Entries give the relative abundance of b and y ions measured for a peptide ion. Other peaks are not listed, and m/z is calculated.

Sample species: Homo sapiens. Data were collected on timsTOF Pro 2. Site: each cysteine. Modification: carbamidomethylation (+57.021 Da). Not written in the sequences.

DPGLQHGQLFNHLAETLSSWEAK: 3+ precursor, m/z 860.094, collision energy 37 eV
347.193 90% (y3)
383.193 23% (b4)
511.251 40% (b5)
533.272 62% (y4)
620.304 44% (y5)
648.310 37% (b6)
672.826 54% (b12²⁺)
707.336 100% (y6)
729.368 67% (b13²⁺)
743.370 98% (y13²⁺)
764.886 56% (b14²⁺)
820.420 14% (y7)
829.408 49% (b15²⁺)
921.468 44% (y8)
946.474 39% (b9)
979.990 79% (b18²⁺)
1034.516 28% (y18²⁺)
1050.510 43% (y9)
1093.542 46% (b10)
1098.545 68% (y19²⁺)
1121.547 44% (y10)
1207.585 42% (b11)
1234.631 54% (y11)

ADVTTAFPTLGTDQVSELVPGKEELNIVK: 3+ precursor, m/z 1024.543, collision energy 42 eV
359.265 15% (y3)
387.187 24% (b4)
473.308 32% (y4)
488.235 26% (b5)
559.272 59% (b6)
586.392 13% (y5)
706.341 100% (b7)
803.393 25% (b8)
844.477 10% (y7)
891.504 21% (y16²⁺)
904.441 6% (b9)
949.017 20% (y17²⁺)
972.572 14% (y8)
999.541 13% (y18²⁺)
1017.525 18% (b10)
1028.052 18% (y19²⁺)
1029.594 8% (y9)
1084.594 16% (y20²⁺)
1126.647 7% (y10)
1135.118 13% (y21²⁺)
1183.644 78% (y22²⁺)
1225.715 16% (y11)
1257.178 29% (y23²⁺)
1292.697 28% (y24²⁺)
1343.221 13% (y25²⁺)
1554.874 11% (y14)

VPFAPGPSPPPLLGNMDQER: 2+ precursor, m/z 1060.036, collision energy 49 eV
415.234 68% (b4)
512.287 71% (b5)
547.247 83% (y4)
753.393 47% (b8)
849.352 100% (y7)
962.436 94% (y8)

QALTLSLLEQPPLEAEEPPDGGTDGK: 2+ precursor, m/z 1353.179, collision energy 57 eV
746.332 57% (y8)
840.519 100% (b8)
843.384 77% (y9)
1097.620 86% (b10)
1301.549 38% (y13)
1608.739 14% (y16)